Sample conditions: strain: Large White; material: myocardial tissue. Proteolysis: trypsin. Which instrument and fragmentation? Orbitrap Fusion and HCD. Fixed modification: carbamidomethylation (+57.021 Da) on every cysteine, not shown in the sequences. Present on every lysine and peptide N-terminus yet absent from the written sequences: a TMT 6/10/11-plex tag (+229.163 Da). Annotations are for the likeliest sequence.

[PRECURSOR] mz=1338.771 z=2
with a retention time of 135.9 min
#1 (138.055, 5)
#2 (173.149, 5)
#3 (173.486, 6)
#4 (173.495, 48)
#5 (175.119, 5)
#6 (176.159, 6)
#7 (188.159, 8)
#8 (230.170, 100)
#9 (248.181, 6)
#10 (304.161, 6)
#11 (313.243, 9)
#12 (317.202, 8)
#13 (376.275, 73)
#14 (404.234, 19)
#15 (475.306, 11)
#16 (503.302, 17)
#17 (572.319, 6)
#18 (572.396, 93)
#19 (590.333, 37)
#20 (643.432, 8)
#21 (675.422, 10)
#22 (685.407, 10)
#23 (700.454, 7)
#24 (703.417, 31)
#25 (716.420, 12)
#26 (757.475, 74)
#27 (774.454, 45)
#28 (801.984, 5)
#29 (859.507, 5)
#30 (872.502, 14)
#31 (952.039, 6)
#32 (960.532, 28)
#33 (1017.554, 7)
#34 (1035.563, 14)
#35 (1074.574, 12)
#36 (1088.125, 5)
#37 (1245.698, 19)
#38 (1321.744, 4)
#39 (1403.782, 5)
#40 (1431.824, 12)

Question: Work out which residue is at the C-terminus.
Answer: It is lysine (K).

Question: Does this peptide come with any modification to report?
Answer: None.

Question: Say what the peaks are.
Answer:
230.170,tag ion
572.396,y3
757.475,y6
376.275,y1
774.454,b6
590.333,b4
703.417,b5
960.532,b7
404.234,b2
1245.698,y10
503.302,b3
872.502,y7
1035.563,y8
1431.824,b9
716.420,b9^2
1074.574,b8
475.306,a3
675.422,a5
685.407,b5-18
643.432,y4
317.202,b1
700.454,y5
1017.554,b15^2
572.319,b4-18
952.039,y13^2
801.984,y11^2

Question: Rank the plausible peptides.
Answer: SSVSLAWNKPIYDGGAPVK, 99%

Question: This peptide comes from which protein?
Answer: Titin (A0A480SN35), residues 19792 to 19810; it is shared, with other genes numbering 19.

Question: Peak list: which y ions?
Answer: y1, y3, y4, y5, y6, y7, y8, y10, y11 and y13.